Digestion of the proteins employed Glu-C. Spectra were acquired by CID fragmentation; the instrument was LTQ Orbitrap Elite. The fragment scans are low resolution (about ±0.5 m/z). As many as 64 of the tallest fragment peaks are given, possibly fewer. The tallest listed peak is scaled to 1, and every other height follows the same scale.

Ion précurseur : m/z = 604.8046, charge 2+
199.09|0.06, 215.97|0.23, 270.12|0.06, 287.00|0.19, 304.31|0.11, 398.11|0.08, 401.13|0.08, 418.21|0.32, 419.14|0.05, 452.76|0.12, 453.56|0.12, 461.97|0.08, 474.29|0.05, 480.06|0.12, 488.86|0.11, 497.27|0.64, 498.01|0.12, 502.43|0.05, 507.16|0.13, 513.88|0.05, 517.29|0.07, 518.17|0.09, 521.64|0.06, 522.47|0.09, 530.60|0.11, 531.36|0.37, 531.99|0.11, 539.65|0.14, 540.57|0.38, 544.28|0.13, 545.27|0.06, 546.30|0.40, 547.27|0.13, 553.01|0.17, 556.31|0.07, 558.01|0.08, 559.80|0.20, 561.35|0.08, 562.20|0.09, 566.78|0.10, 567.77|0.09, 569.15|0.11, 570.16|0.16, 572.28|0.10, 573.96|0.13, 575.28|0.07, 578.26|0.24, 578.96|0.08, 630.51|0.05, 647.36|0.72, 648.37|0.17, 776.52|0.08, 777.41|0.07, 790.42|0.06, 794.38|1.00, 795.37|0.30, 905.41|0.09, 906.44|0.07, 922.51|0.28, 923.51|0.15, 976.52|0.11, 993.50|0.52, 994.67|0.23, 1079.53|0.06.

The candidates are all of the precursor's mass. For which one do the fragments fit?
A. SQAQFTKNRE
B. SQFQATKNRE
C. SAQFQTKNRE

A
Matched ions (b and y): 17 for A, 12 for B and 12 for C.

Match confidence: 99%
Identified fragments: 418.21: y_3, 546.30: y_4, 647.36: y_5, 794.38: y_6, 922.51: y_7, 461.97: y_7^2, 993.50: y_8, 497.27: y_8^2, 561.35: y_9^2, 215.97: b_2, 287.00: b_3, 562.20: b_5, 905.41: b_8, 531.36: b_9^2, 401.13: y_3-17, 976.52: y_8-17, 199.09: b_2-17, 270.12: b_3-17, 398.11: b_4-17, 544.28: b_5-18, 419.14: y_3 iso1, 547.27: y_4 iso1, 648.37: y_5 iso1, 795.37: y_6 iso1, 923.51: y_7 iso1, 994.67: y_8 iso1